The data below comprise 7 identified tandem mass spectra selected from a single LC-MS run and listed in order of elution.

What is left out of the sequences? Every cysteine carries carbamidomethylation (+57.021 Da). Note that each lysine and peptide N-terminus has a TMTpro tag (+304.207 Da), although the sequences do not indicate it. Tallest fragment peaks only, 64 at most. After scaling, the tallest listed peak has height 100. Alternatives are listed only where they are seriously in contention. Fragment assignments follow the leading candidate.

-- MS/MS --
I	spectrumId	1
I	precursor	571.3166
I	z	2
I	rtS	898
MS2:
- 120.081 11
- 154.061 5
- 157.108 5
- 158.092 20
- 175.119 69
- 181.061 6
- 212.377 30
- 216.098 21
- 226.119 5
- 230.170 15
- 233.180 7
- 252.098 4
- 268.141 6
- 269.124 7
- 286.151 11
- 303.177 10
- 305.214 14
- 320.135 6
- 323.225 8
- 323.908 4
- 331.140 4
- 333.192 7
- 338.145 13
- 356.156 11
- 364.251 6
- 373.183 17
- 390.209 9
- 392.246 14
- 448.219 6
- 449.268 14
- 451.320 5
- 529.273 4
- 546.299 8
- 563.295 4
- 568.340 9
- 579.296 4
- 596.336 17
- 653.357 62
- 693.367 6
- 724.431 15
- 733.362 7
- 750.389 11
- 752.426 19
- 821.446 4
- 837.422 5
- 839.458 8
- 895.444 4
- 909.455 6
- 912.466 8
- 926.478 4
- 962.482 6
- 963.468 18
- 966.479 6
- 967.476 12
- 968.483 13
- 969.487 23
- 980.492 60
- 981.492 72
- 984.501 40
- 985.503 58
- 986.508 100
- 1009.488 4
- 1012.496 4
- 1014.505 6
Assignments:
120.081,imm. F
157.108,y1-H2O
158.092,y1-NH3
175.119,y1
286.151,y2-NH3
303.177,y2
305.214,whole tag
364.251,a1
373.183,y3-NH3
390.209,y3
392.246,b1
449.268,b2
529.273,y5-NH3
546.299,y5
568.340,a3
596.336,b3
653.357,b4
693.367,y6
724.431,a5
733.362,y7-NH3
750.389,y7
752.426,b5
821.446,b6-H2O
839.458,b6
Proposed peptides: {"SGFGVSQR": "very strong"}
Chemical formula: C43[13C]7H81N13[15N]2O15; Calculated monoisotopic mass: 1140.6212 Da; Share of listed intensity explained: 37%; Source protein: Junctophilin (Jph3, D3ZWH2); Position in protein: 298-305; Order not fixed by the main ion series: none

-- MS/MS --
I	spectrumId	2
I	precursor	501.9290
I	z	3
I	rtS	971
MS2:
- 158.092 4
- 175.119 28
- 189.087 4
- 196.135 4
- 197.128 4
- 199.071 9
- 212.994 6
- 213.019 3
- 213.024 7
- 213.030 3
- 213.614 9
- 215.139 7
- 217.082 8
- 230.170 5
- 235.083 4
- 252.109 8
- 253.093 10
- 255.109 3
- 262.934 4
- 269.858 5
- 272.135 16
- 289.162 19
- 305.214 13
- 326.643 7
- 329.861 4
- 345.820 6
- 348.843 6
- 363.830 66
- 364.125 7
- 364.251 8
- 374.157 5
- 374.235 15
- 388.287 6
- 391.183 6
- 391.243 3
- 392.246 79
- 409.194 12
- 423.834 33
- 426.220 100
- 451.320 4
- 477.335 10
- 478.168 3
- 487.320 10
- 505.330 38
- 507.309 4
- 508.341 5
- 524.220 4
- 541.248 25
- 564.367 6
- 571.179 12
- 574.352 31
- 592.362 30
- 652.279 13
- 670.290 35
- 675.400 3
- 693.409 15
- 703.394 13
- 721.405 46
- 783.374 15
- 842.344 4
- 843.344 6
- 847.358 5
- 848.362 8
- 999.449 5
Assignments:
158.092,y1-NH3
175.119,y1
189.087,int(SE-CO)
199.071,int(SE-H2O)
213.614,y3++
217.082,int(SE)
252.109,int(HN)
253.093,int(DH)
272.135,y2-NH3
289.162,y2
305.214,whole tag
326.643,y5-H2O++
364.251,a1
392.246,b1
409.194,y3-NH3
426.220,y3
477.335,a2
487.320,b2-H2O
505.330,b2
524.220,y4-NH3
541.248,y4
564.367,a3
574.352,b3-H2O
592.362,b3
652.279,y5-H2O
670.290,y5
693.409,a4
703.394,b4-H2O
721.405,b4
783.374,y6
999.449,y8
Proposed peptides: {"SISEIEDHNR": "very strong"}
Chemical formula: C56[13C]7H103N17[15N]2O23; Calculated monoisotopic mass: 1502.7650 Da; Share of listed intensity explained: 70%; Source protein: Microtubule crosslinking factor 1 (Mtcl1, A0A8I6AVZ7); Position in protein: 643-652; Order not fixed by the main ion series: none

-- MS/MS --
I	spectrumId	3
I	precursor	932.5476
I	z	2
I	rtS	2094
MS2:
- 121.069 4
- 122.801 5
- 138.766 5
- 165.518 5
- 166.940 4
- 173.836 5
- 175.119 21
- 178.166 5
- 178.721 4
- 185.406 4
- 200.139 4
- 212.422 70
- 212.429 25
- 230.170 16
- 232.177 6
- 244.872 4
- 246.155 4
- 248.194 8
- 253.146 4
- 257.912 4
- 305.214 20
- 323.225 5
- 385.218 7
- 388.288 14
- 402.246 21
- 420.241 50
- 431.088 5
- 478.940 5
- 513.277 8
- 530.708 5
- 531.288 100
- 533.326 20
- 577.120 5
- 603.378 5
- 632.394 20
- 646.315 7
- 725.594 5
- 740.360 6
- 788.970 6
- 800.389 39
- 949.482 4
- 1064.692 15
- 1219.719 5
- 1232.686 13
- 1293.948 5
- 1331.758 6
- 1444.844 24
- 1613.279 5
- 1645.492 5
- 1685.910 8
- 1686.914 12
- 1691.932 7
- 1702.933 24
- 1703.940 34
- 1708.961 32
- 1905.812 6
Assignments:
175.119,y1
305.214,whole tag
385.218,y3-NH3
402.246,y3
420.241,b1
513.277,y4-H2O
531.288,y4
533.326,b2
632.394,b3
646.315,y5
800.389,y7
1064.692,b4
1232.686,y8
1331.758,y9
1444.844,y10
Proposed peptides: {"DLVKPGDENLR": "strong"}
Chemical formula: C69[13C]14H140N18[15N]4O25; Calculated monoisotopic mass: 1863.0711 Da; Share of listed intensity explained: 49%; Source protein: GRIP1-associated protein 1 (Gripap1, Q9JHZ4); Position in protein: 775-785; Order not fixed by the main ion series: P5-G6, N9-L10

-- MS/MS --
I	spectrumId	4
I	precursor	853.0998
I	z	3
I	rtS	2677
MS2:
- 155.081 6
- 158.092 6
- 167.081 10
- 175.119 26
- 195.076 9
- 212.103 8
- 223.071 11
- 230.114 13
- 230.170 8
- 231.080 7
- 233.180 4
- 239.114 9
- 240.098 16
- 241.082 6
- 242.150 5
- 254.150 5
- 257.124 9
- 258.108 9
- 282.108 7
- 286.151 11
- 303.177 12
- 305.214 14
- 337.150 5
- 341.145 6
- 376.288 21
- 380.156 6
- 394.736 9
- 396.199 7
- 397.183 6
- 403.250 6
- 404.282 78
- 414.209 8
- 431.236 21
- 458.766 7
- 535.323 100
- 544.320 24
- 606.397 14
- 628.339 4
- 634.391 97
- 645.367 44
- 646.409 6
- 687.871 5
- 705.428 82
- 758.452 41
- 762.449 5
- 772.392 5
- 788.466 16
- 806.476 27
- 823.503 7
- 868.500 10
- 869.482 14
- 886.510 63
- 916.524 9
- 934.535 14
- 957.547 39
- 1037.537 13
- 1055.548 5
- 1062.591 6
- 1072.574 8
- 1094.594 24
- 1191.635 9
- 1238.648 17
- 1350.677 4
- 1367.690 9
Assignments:
158.092,y1-NH3
175.119,y1
212.103,int(TQ-H2O)
230.114,int(TQ)
240.098,int(QE-H2O)
242.150,int(QL)
257.124,int(QQ)
258.108,int(QE)
286.151,y2-NH3
303.177,y2
305.214,whole tag
376.288,a1
404.282,b1
414.209,y3-NH3
431.236,y3
535.323,b2
544.320,y4
606.397,a3
628.339,y5-NH3
634.391,b3
645.367,y5
705.428,b4
758.452,y6
788.466,b5-H2O
806.476,b5
868.500,y7-H2O
869.482,y7-NH3
886.510,y7
916.524,b6-H2O
934.535,b6
957.547,y8
1055.548,y9-NH3
1062.591,b7
1072.574,y9
1191.635,b8
Proposed peptides: {"VMVATQQEM(ox)M(ox)DAQLTLQQR": "very strong"}
Chemical formula: C99[13C]7H182N28[15N]2O36S3; Calculated monoisotopic mass: 2556.2671 Da; Share of listed intensity explained: 80%; Source protein: NADH dehydrogenase [ubiquinone] 1 beta subcomplex subunit 7 (Ndufb7, D3ZLT1); Position in protein: 38-56; Order not fixed by the main ion series: none

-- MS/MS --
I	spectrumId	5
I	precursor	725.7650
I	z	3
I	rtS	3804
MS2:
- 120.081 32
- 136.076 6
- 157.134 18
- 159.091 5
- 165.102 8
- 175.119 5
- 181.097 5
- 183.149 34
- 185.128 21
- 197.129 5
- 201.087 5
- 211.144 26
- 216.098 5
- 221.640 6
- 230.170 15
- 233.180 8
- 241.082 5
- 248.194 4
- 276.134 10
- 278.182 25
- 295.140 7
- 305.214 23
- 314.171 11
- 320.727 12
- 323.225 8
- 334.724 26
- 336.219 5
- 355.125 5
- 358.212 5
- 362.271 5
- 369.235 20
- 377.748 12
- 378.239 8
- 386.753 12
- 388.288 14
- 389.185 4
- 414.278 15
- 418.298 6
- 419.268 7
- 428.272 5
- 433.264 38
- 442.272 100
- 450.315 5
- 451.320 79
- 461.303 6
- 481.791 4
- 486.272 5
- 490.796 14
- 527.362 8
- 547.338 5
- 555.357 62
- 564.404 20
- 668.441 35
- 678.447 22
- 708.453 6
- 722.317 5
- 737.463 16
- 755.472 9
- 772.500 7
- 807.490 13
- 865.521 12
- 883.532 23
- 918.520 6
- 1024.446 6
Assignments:
120.081,imm. F
183.149,int(PL-CO)
211.144,int(PL)
216.098,int(SQ)
221.640,b1++
276.134,int(FQ)
278.182,b2++
305.214,whole tag
334.724,b3++
358.212,int(PLF)
369.235,b4-H2O++
378.239,b4++
414.278,a1
433.264,b5-H2O++
442.272,b1
451.320,y1
481.791,b6-H2O++
486.272,int(QPLF)
490.796,b6++
527.362,a2
547.338,b7++
555.357,b2
564.404,y2
668.441,b3
678.447,y3
737.463,b4-H2O
755.472,b4
807.490,y4
865.521,b5-H2O
883.532,b5
918.520,y5-NH3
Proposed peptides: {"HLLSQPLFQENLK": "very strong"}
Chemical formula: C88[13C]14H165N21[15N]4O26; Calculated monoisotopic mass: 2174.2709 Da; Share of listed intensity explained: 73%; Source protein: ATP-dependent RNA helicase (Ddx24, A0A8I6AFW4); Position in protein: 817-829; Order not fixed by the main ion series: F8-Q9

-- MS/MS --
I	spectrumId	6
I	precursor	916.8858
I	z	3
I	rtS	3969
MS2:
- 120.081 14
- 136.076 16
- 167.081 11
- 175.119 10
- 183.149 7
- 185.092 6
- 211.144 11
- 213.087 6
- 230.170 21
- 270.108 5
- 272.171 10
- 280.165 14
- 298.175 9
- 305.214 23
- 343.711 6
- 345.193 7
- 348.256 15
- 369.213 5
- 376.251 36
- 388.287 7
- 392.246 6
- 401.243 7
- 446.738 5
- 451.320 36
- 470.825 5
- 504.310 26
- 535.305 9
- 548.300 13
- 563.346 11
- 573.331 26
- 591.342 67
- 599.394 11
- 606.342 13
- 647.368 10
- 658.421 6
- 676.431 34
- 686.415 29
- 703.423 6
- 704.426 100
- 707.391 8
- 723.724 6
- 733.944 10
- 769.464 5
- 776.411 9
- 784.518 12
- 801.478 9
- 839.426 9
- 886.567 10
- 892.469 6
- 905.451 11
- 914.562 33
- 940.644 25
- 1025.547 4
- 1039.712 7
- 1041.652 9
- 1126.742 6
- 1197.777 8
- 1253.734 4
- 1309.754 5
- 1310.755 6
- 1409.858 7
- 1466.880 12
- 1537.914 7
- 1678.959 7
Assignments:
167.081,int(PS-H2O)
183.149,int(LP-CO)
185.092,int(PS)
211.144,int(LP)
213.087,int(PD)
270.108,int(GPD)
280.165,int(SLP-H2O)
298.175,int(SLP)
305.214,whole tag
348.256,a1
369.213,int(PSLA)
376.251,b1
451.320,y1
470.825,y3++
504.310,b2
563.346,a3
573.331,b3-H2O
591.342,b3
599.394,y6++
676.431,a4
686.415,b4-H2O
704.426,b4
733.944,y9++
769.464,y10++
801.478,b5
886.567,a6
914.562,b6
940.644,y3
1039.712,y4
1126.742,y5
1197.777,y6
1409.858,y8
1466.880,y9
1537.914,y10
Proposed peptides: {"AQSLPLPSLAGPDASVGKK": "very strong"}
Chemical formula: C105[13C]21H213N25[15N]6O35; Calculated monoisotopic mass: 2747.6367 Da; Share of listed intensity explained: 71%; Order not fixed by the main ion series: P7-L9, P12-D13, G17-K18

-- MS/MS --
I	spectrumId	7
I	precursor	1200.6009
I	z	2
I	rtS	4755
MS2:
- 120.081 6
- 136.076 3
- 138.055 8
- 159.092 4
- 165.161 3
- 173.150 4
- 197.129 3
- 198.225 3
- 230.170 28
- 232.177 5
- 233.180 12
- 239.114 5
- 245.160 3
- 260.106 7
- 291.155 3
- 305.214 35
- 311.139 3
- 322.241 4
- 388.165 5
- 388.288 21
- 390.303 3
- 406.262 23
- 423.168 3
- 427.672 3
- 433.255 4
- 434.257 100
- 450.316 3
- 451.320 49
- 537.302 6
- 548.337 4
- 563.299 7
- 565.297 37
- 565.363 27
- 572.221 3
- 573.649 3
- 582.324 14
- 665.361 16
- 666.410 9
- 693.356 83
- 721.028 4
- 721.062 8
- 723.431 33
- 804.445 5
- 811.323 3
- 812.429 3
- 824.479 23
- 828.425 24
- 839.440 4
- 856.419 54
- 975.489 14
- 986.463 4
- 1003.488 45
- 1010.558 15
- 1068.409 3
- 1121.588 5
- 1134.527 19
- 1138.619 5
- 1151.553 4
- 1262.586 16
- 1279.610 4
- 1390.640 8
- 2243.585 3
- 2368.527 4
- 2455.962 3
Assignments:
120.081,imm. F
136.076,imm. Y
159.092,imm. W
260.106,int(MQ)
305.214,whole tag
311.139,int(YF)
388.165,int(MQQ)
406.262,a1
423.168,int(MQY)
434.257,b1
451.320,y1
537.302,a2
548.337,y2-NH3
565.297,b2
565.363,y2
665.361,a3
666.410,y3
693.356,b3
723.431,y4
824.479,y5
828.425,a4
856.419,b4
975.489,a5
986.463,b5-NH3
1003.488,b5
1010.558,y6
1121.588,y7-NH3
1134.527,b6
1138.619,y7
1262.586,b7
1390.640,b8
Proposed peptides: {"EMQYFMQQWTGTNK": "very strong"}
Chemical formula: C95[13C]14H164N22[15N]4O30S2; Calculated monoisotopic mass: 2399.1899 Da; Share of listed intensity explained: 78%; Source protein: Microtubule-associated protein 1B (Map1b, P15205); Position in protein: 433-446; Order not fixed by the main ion series: none

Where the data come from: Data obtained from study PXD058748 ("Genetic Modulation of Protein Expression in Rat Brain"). The sample analysed here came from Rattus norvegicus. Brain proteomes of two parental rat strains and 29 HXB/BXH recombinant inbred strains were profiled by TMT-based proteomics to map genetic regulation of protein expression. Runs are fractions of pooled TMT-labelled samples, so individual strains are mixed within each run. Recorded for this sample: material: whole brain. The protease here was trypsin. Fragmentation by HCD; spectra measured on Orbitrap Fusion.